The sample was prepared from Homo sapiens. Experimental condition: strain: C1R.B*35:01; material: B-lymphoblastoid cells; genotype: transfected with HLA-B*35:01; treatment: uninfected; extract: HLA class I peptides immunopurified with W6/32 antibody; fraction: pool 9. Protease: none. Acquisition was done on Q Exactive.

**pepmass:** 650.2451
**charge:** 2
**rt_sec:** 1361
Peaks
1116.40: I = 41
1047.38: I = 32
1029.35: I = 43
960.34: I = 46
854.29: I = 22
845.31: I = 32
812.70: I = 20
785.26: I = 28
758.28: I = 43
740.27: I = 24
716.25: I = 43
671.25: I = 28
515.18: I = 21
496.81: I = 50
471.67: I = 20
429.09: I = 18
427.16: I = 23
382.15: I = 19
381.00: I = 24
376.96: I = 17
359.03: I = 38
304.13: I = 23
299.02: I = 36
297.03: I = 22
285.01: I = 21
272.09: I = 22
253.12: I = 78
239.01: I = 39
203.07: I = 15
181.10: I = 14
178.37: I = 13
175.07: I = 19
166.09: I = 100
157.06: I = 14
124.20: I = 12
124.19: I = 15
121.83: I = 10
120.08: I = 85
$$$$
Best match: M[Oxidation]PHSSDSSDSSF
Confidence: firm
Mods: oxidation on M1
Chemical formula: C51H74N14O24S
Calculated monoisotopic mass: 1298.4721 Da
Error: +2.7 ppm
Matched intensity: 60%
Bond coverage: 7 of 11
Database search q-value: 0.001
Protein's organism: Homo sapiens
Observed mass: 1298.476 Da
Residues the ladder does not order: M1-H3, S4-D6
Fragment annotation: 120.08 -> imm(F); 157.06 -> internal-SS-H2O; 166.09 -> y1; 175.07 -> internal-SS; 181.10 -> b2-CH4SO; 203.07 -> internal-SD; 253.12 -> y2; 382.15 -> b3; 427.16 -> internal-HSSD; 471.67 -> b9-H2O^2; 515.18 -> b10-H2O^2; 671.25 -> b6; 740.27 -> b7-H2O; 758.28 -> b7; 845.31 -> b8; 960.34 -> b9; 1029.35 -> b10-H2O; 1047.38 -> b10; 1116.40 -> b11-H2O